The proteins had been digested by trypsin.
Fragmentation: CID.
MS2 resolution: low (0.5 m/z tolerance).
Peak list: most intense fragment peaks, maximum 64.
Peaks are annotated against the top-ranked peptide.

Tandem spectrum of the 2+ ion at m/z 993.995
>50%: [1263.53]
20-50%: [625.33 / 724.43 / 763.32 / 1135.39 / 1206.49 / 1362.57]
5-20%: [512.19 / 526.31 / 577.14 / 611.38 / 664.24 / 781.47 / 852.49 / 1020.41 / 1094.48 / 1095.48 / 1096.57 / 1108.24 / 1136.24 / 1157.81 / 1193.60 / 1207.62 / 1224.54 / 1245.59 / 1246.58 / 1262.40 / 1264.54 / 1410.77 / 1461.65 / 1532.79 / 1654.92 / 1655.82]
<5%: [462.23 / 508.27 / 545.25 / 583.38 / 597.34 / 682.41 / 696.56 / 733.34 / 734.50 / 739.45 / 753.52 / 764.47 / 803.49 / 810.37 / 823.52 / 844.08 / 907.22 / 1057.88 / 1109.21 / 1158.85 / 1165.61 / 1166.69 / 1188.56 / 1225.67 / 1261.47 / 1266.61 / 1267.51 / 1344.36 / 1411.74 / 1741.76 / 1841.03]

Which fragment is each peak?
[(462.23, "y4"), (577.14, "y5"), (763.32, "y7"), (1020.41, "y9"), (1135.39, "y10"), (1206.49, "y11"), (1263.53, "y12"), (1362.57, "y13"), (1461.65, "y14"), (1532.79, "y15"), (823.52, "y16 2+"), (526.31, "b5"), (625.33, "b6"), (724.43, "b7"), (781.47, "b8"), (852.49, "b9"), (1096.57, "b11"), (1224.54, "b12"), (1410.77, "b14"), (1741.76, "b17"), (1188.56, "y11-H2O"), (1245.59, "y12-H2O"), (508.27, "b5-H2O"), (597.34, "a6"), (696.56, "a7"), (753.52, "a8"), (1136.24, "y10 M+1"), (1225.67, "b12 M+1"), (1246.58, "y12-H2O M+1"), (1264.54, "y12 M+1"), (1411.74, "b14 M+1")]

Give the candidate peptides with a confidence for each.
EVIIAVVGADEQGEDESVK
How sure: near certain, 99%

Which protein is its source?
Histidine--tRNA ligase (hisS, P60913, Bdellovibrio bacteriovorus), residues 325 to 343.

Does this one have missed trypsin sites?
None were missed.

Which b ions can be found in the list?
b5, b6, b7, b8, b9, b11, b12, b14 and b17.

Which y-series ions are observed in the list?
y4, y5, y7, y9, y10, y11, y12, y13, y14, y15 and y16.